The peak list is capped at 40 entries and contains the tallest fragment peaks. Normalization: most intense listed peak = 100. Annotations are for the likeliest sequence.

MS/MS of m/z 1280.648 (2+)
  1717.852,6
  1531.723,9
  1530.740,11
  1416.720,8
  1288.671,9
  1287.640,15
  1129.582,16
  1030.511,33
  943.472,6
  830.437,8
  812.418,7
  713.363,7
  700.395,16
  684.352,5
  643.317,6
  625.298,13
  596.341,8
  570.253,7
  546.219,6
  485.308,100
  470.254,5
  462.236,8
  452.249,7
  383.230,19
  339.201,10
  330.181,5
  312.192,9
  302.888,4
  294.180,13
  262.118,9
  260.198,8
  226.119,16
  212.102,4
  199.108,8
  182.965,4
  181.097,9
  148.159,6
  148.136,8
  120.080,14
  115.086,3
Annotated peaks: 120.080: Imm-F | 181.097: int. PT-18 | 199.108: int. PT | 212.102: int. NP | 226.119: int. QP | 260.198: y2 | 262.118: int. FN | 294.180: int. PTL-18 | 312.192: int. PTL | 330.181: b3-18 | 339.201: int. PQL | 383.230: int. PTLA | 462.236: b4 | 485.308: y4 | 596.341: y5-17 | 643.317: b6-17 | 700.395: y6 | 812.418: y7-17 | 943.472: y8 | 1030.511: y9 | 1129.582: y10 | 1287.640: y12 | 1416.720: y13 | 1530.740: y14
Peptide: LSFNPTLASVNESAVSNESQPQLK
Confidence: fairly high
Formula: C110H178N30O40
Calculated mass: 2559.2817 Da
Matched intensity: 77%
Neutral mass: 2559.281 Da
Stretches of unproven order: L1-N4, P5-V10, S13-A14, N17-E18, S19-Q20, P21-Q22, L23-K24

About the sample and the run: The sample: material: cells. Protein digestion was performed with trypsin. The mass spectrometer was Orbitrap Fusion Lumos.